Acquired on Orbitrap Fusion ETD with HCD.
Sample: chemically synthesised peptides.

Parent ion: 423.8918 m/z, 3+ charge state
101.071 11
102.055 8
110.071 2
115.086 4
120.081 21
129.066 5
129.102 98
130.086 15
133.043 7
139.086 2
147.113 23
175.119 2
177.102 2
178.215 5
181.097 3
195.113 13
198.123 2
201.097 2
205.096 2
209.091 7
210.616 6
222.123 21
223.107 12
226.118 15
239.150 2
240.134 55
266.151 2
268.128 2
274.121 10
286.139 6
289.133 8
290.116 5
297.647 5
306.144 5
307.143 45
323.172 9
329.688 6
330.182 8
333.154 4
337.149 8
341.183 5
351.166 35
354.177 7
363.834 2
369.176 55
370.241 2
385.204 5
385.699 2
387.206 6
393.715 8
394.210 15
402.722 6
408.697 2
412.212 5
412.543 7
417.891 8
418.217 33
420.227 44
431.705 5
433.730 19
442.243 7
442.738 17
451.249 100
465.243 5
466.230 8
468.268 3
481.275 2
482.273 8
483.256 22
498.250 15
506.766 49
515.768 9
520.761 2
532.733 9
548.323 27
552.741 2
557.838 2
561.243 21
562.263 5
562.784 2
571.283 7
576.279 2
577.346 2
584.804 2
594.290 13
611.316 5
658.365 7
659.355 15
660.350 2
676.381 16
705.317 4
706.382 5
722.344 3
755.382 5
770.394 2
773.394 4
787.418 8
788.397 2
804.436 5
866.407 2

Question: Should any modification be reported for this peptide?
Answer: Yes. Modification list: cyclisation to pyroglutamate on the N-terminus and carbamidomethylation on C9.

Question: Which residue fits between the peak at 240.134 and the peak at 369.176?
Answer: Observed 129.042, residue mass 129.043, matched to glutamate (E).

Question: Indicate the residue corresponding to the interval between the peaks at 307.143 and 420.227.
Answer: The observed gap, 113.084, agrees with the residue mass of leucine or isoleucine (L/I), 113.084.

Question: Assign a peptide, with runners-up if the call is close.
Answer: [Gln->pyro-Glu]-QKEPQQKIC[Carbamidomethyl]K, 0.99

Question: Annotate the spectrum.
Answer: 101.071 imm Q, 102.055 imm E, 129.102 y1-H2O, 130.086 y1-NH3, 133.043 imm C(cam), 147.113 y1, 198.123 internal PQ-CO, 210.616 y3++, 222.123 b2-H2O, 223.107 b2-NH3, 226.118 internal PQ, 240.134 b2, 266.151 y4-NH3++, 274.121 internal IC[Carbamidomethyl], 289.133 b5-NH3++, 290.116 y2-NH3, 297.647 b5++, 307.143 y2, 330.182 y5-NH3++, 341.183 a3, 351.166 b3-H2O, 354.177 internal PQQ, 369.176 b3, 370.241 internal QKI, 394.210 y6-NH3++, 402.722 y6++, 417.891 parent-H2O+++, 418.217 parent-NH3+++, 420.227 y3, 442.738 y7-NH3++, 451.249 y7++, 466.230 b4, 482.273 b8++, 483.256 internal KEPQ, 506.766 y8-H2O++, 515.768 y8++, 548.323 y4, 576.279 b5-H2O, 594.290 b5, 659.355 y5-NH3, 660.350 y5-NH3 isotope, 676.381 y5, 705.317 b6-NH3, 722.344 b6, 755.382 internal PQQKIC[Carbamidomethyl], 787.418 y6-NH3, 804.436 y6

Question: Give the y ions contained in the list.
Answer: y1, y2, y3, y4, y5, y6, y7 and y8.

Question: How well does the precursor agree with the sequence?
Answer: Calculation gives m/z 423.8922, hence an error of -0.9 ppm.

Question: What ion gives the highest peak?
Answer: The ion y7++ gives the peak at m/z 451.249; it corresponds to the last 7 residues (PQQKICK), charge 2+.